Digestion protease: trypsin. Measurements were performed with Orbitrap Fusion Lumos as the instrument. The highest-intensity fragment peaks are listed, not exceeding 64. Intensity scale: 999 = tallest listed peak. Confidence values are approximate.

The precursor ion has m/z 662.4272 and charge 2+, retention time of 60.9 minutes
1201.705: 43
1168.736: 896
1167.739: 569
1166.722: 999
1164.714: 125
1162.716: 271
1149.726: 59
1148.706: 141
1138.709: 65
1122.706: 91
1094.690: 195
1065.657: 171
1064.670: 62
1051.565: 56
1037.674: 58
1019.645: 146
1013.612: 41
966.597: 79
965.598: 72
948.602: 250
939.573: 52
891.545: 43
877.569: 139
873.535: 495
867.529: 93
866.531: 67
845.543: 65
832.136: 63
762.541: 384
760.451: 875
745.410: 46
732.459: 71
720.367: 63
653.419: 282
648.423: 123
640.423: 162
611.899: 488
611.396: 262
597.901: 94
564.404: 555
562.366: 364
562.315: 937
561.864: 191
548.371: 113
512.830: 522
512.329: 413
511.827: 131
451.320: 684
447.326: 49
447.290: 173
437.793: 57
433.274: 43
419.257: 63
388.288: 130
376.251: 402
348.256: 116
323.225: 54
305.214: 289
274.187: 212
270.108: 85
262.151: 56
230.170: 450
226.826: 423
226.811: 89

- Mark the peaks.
  451.32 [y1 +K[TMTpro]]; 564.40 [y2 +L]; 762.54 [y4 +VV]; 877.57 [y5 +D]; 948.60 [y6 +A]; 376.25 [b1 +[TMTpro]-A]; 447.29 [b2 +A]; 562.32 [b3 +D]; 760.45 [b5 +VV]; 873.54 [b6 +L]; 348.26 [a1]; 732.46 [a5]; 845.54 [a6]; 653.42 [parent-H2O^2]; 305.21 [whole tag]

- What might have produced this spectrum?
  [TMTpro]-AADVVLK[TMTpro]
How sure: probable
Runners-up: none

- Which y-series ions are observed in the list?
  y1, y2, y4, y5 and y6.

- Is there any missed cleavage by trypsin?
  None present.